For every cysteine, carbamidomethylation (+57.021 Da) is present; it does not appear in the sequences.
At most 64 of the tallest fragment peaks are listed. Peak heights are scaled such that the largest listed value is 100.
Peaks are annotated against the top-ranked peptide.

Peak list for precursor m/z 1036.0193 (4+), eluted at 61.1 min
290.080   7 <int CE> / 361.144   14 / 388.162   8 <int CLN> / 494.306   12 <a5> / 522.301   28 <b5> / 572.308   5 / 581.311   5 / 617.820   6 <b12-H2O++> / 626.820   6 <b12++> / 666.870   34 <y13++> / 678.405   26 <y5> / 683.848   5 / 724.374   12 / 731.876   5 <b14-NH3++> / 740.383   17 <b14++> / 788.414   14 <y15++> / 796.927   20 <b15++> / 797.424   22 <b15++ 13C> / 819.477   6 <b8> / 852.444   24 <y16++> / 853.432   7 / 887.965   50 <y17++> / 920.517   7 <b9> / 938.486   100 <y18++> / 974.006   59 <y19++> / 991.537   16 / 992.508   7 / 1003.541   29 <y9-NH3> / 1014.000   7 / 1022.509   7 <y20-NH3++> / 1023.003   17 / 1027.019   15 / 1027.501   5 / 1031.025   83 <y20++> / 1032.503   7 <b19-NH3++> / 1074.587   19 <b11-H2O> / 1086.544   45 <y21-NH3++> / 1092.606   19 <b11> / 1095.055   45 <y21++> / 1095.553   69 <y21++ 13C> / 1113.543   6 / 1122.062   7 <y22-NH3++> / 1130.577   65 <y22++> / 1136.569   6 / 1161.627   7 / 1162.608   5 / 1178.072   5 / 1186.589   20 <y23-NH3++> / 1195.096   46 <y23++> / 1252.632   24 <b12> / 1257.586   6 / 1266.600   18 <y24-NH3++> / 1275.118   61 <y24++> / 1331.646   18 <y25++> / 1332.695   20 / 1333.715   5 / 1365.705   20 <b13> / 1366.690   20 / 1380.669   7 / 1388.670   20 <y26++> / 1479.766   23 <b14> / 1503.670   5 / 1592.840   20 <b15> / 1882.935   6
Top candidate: LLSAHPSLTATCLNLCEAQNATAQQDAVAAGVADRFTVR
Confidence in the match: confident
Modifications: only the fixed ones | Molecular formula: C174H286N54O59S2 | Error: +0.0 ppm | Matched intensity: 84% | Backbone bonds with an ion: 19 of 38 | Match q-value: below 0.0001 | From protein: Methyltransferase domain-containing protein (PTTT1_LOCUS41495, A0A8J9SFU0) | Organism: Phaeodactylum tricornutum | Measured neutral mass: 4140.048 Da | Residues the ladder does not order: L1-H5, P6-L8, A10-T11, Q25-D26, A27-D34, R35-R39

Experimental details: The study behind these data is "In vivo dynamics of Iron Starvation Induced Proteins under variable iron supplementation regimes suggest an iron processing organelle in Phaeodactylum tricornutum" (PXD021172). Taxon: Phaeodactylum tricornutum. Experimental condition: material: cells. Digestion of the proteins employed trypsin. The experiment used Q Exactive Plus as its mass spectrometer.